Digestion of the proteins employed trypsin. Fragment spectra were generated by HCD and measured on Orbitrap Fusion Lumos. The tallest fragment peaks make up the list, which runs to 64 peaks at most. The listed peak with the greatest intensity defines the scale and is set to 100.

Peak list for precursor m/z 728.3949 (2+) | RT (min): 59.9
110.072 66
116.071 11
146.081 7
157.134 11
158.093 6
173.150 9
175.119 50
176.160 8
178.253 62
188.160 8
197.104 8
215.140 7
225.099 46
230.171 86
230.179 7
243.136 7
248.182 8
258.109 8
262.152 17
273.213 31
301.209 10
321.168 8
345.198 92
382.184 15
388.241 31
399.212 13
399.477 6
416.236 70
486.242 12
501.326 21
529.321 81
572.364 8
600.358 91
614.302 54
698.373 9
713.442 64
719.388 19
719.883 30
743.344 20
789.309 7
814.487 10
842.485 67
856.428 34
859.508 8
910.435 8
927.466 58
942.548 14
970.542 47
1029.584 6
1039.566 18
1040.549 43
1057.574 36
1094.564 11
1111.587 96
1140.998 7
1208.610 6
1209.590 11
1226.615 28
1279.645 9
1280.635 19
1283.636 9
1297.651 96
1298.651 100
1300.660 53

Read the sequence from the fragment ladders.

Since the precursor at m/z 728.3949 has charge 2+, its neutral mass is 1454.775 Da.

y ions, from the C-terminus, starting at water plus a proton (19.018):
y1 175.119: +156.101 = R
y2 262.152: +87.033 = S
y3 399.212: +137.060 = H
y4 486.242: +87.030 = S
y5 614.302: +128.060 = Q
y6 743.344: +129.042 = E
y7 856.428: +113.084 = L/I
y8 927.466: +71.038 = A
y9 1040.549: +113.083 = L/I
y10 1111.587: +71.038 = A
Last y -> MH+ (whole peptide): 344.20 = D with the terminal +229.16

b series, read from the N-terminus, starting from a proton (1.007):
b1 345.198: +344.191 = D with the terminal +229.16
b2 416.236: +71.038 = A
b3 529.321: +113.085 = L/I
b4 600.358: +71.037 = A
b5 713.442: +113.084 = L/I
b6 842.485: +129.043 = E
b7 970.542: +128.057 = Q
b8 1057.574: +87.032 = S
Final b -> MH+ less water: 380.20 = residues not identified by this step

The peptide that matches is [+229.1629]-DALALEQSHSR, with a calculated mass of 1454.768 Da. Telling L from I takes more than these masses.

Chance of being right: 99%
Assigned peaks:
m/z 110.07: imm. H
m/z 158.09: y(1)-NH3
m/z 175.12: y(1)
m/z 197.10: int(SH-CO)
m/z 215.14: int(LE-CO)
m/z 225.10: int(SH)
m/z 230.17: tag ion
m/z 243.14: int(LE)
m/z 258.11: int(EQ)
m/z 262.15: y(2)
m/z 345.20: b(1)
m/z 382.18: y(3)-NH3
m/z 388.24: a(2)
m/z 399.21: y(3)
m/z 416.24: b(2)
m/z 486.24: y(4)
m/z 501.33: a(3)
m/z 529.32: b(3)
m/z 572.36: a(4)
m/z 600.36: b(4)
m/z 614.30: y(5)
m/z 713.44: b(5)
m/z 719.39: precursor-H2O++
m/z 719.88: precursor-NH3++
m/z 743.34: y(6)
m/z 814.49: a(6)
m/z 842.49: b(6)
m/z 856.43: y(7)
m/z 910.44: y(8)-NH3
m/z 927.47: y(8)
m/z 942.55: a(7)
m/z 970.54: b(7)
m/z 1029.58: a(8)
m/z 1039.57: b(8)-H2O
m/z 1040.55: y(9)
m/z 1057.57: b(8)
m/z 1094.56: y(10)-NH3
m/z 1111.59: y(10)